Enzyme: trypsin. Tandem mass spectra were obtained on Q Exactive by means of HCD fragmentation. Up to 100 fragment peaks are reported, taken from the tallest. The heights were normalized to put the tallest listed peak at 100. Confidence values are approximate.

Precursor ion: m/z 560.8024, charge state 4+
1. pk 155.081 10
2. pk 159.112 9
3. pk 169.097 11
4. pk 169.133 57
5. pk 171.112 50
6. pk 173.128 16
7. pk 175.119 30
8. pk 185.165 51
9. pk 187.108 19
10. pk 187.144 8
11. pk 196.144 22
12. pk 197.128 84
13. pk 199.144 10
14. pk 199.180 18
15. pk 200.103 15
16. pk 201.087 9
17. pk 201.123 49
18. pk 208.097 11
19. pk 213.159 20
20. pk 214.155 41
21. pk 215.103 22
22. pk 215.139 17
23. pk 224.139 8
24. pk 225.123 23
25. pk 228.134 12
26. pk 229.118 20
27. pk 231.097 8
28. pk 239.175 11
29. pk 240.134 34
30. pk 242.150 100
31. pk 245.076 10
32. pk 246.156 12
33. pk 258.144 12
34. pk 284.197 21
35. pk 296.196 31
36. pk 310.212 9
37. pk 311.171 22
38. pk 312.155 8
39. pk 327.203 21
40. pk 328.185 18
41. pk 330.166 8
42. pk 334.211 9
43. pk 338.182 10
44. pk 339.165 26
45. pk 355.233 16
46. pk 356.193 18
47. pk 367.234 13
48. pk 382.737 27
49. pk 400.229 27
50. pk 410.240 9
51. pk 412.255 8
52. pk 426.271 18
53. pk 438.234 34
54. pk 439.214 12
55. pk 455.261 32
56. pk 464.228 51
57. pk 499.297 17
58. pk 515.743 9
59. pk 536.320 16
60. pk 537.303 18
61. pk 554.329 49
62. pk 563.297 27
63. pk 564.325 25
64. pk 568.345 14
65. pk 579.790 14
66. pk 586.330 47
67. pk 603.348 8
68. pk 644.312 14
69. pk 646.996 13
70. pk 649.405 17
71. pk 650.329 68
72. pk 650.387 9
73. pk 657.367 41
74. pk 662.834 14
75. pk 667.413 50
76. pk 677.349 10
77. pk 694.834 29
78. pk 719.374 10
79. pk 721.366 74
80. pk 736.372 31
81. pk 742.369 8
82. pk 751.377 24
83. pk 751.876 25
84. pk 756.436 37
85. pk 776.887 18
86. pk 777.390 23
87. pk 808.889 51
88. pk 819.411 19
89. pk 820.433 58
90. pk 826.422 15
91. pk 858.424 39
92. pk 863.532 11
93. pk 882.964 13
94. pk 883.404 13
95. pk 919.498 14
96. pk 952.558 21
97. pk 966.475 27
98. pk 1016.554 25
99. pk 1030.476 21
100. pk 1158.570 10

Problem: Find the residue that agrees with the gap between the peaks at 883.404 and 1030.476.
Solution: For a gap of 147.072, the match is phenylalanine (F), with residue mass 147.068.

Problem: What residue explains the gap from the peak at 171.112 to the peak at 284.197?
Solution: The observed gap, 113.085, agrees with the residue mass of leucine or isoleucine (L/I), 113.084.

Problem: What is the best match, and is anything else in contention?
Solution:
1. GLLQIVDLTEKFM[+15.9949]GDNFRK | 0.99

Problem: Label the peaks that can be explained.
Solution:
808.889,y13^2
171.112,b2
858.424,y14^2
736.372,y6
694.834,y11^2
966.475,y8-CH4SO
564.325,y4
751.876,y12^2 isotope
751.377,y12^2
777.390,y13-CH4SO^2 isotope
1030.476,y8
284.197,b3
819.411,y7-CH4SO
776.887,y13-CH4SO^2
826.422,y14-CH4SO^2
644.312,y10^2
579.790,y9^2
662.834,y11-CH4SO^2
883.404,y7
1158.570,y9
719.374,y12-CH4SO^2
515.743,y8^2
742.369,y12-H2O^2
412.255,b4

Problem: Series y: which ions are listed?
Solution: y4, y6, y7, y8, y9, y10, y11, y12, y13 and y14.